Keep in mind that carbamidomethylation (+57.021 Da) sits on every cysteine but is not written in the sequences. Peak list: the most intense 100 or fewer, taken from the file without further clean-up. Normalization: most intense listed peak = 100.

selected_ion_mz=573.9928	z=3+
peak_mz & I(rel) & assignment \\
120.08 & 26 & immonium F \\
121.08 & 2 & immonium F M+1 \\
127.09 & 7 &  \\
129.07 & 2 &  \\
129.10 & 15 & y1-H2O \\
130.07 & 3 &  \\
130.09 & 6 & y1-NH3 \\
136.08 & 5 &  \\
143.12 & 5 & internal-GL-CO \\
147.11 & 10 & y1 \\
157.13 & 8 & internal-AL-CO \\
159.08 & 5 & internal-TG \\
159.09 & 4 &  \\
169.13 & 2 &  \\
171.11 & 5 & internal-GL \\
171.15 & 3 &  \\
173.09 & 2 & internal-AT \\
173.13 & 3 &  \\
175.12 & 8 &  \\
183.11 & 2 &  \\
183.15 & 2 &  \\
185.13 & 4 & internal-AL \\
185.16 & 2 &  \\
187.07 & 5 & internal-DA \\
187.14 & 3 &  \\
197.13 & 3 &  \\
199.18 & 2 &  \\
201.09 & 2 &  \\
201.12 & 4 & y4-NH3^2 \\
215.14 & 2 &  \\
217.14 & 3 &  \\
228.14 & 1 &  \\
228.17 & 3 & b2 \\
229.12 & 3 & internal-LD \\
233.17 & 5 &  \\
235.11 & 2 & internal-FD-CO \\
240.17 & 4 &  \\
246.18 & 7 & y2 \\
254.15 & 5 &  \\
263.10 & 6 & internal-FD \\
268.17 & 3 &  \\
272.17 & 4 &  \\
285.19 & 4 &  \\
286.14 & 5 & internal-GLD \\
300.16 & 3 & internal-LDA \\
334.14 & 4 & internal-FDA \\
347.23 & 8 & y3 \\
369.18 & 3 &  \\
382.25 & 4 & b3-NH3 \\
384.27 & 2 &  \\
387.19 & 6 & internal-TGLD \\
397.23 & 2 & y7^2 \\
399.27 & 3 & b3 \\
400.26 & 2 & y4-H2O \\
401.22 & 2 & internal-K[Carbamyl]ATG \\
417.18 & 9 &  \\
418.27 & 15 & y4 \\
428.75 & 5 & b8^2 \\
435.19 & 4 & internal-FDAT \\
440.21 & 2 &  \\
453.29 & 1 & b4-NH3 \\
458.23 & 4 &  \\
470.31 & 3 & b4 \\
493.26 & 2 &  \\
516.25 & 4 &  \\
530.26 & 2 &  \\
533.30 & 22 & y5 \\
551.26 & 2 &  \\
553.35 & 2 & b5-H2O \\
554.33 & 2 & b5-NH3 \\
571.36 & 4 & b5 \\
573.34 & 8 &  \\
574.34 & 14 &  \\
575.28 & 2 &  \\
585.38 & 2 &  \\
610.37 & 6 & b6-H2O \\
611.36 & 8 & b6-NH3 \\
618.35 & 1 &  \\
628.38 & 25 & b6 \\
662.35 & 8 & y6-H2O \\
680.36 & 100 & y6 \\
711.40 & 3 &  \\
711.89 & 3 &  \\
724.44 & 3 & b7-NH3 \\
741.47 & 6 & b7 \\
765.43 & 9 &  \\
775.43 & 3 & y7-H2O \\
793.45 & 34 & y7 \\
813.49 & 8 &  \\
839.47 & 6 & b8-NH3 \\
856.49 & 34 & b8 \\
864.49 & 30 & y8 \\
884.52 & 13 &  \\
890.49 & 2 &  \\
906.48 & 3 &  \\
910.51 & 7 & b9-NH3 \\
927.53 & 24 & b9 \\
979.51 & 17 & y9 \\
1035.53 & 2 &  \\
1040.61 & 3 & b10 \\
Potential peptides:
1. KVK[Carbamyl]ATGLDALFDATVK, fairly high
Mods: carbamylation on K3
Formula: C77H130N20O24
Calculated mass: 1718.9567 Da
Precursor error: -0.1 ppm
Intensity explained: 74%
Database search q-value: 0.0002
Protein: Phosphopentomutase (deoB, A0AAW6S8W1)
Protein positions: 272-287
Protein's organism: Enterobacter cloacae
Precursor neutral mass: 1718.957 Da
Residues the ladder does not order: K1-V2

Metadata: The sample was obtained from Enterobacter cloacae. Experimental condition: strain: ATCC 23355; material: cell lysate; extract: streptavidin enrichment of click-labelled proteins. Cleaved with trypsin. Instrument for these spectra: Q Exactive Plus. Processing: isotope clusters collapsed and converted to charge 1; other peaks left as measured.